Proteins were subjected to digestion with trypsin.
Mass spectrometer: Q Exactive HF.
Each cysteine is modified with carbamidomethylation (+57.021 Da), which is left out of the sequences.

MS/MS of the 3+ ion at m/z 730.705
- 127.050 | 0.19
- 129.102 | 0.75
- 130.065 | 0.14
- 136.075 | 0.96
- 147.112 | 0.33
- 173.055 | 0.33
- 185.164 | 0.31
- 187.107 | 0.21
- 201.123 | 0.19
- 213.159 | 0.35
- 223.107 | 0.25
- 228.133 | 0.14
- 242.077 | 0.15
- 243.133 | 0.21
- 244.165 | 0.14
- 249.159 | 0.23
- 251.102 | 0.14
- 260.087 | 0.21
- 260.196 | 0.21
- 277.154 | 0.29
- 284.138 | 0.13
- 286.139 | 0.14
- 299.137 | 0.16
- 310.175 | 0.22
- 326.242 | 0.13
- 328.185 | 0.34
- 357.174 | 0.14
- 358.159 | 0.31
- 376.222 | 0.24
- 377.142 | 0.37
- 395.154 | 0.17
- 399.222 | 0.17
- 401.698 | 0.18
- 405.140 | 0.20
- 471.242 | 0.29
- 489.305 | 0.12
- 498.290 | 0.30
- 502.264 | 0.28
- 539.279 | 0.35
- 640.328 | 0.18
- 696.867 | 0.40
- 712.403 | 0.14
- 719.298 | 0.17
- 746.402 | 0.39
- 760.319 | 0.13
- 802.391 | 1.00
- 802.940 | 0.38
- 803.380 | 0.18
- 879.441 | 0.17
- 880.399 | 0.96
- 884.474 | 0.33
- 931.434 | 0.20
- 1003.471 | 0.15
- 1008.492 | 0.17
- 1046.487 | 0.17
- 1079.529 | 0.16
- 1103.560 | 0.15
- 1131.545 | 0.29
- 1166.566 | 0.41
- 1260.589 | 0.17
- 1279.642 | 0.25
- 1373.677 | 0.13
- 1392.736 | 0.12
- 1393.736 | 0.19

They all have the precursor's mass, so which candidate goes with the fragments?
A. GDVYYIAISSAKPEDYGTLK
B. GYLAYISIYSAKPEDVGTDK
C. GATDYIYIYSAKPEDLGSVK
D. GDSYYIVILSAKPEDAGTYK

GDSYYIVILSAKPEDAGTYK, option D. b and y ions matched in the spectrum: 3 for A, 1 for B, 1 for C and 16 for D.

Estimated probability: 99%
Ion assignments: y(1)-H2O at 129.10, immonium Y at 136.08, y(1) at 147.11, b(2) at 173.06, b(3)-H2O at 242.08, b(3) at 260.09, y(2) at 310.18, internal-IVI at 326.24, internal-YIV at 376.22, b(4)-H2O at 405.14, internal-YIVI at 489.31, y(5) at 539.28, y(12)^2+ at 640.33, y(13)^2+ at 696.87, y(14)^2+ at 746.40, y(15)^2+ at 802.94, y(8) at 880.40, y(16)^2+ at 884.47, y(9) at 1008.49, y(10) at 1079.53, y(11) at 1166.57, y(12) at 1279.64, y(13) at 1392.74, y(13) isotope at 1393.74